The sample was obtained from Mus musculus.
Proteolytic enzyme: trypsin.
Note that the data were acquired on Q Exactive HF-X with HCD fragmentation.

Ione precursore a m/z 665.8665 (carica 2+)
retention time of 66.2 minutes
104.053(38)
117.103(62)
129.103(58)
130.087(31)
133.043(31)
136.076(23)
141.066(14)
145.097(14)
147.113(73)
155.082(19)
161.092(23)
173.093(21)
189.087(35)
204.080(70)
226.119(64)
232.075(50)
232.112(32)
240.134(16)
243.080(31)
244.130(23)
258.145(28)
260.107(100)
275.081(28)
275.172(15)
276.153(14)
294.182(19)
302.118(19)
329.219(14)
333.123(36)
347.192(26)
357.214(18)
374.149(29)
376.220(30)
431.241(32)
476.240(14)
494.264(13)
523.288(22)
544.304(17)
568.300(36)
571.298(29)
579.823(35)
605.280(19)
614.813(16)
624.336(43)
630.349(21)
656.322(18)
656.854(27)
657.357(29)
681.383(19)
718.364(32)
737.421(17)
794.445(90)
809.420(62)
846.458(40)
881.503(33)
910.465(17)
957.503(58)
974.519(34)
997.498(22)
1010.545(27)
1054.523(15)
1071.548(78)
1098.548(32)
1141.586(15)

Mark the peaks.
129.103 → y1-H2O
130.087 → y1-NH3
145.097 → a2
147.113 → y1
155.082 → b2-H2O
173.093 → b2
226.119 → b3-H2O
244.130 → b3
258.145 → y2-H2O
276.153 → y2
329.219 → a4
347.192 → y3
357.214 → b4
476.240 → y4
544.304 → y9++
579.823 → y10++
605.280 → y5
630.349 → y11++
657.357 → precursor-NH3++
718.364 → y6
846.458 → y7
974.519 → y8

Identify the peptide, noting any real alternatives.
ATALQKLEEAEK - very high

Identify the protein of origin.
Tropomyosin beta chain (Tpm2, P58774), residues 107 to 118 (not unique: other genes encoding it, 3).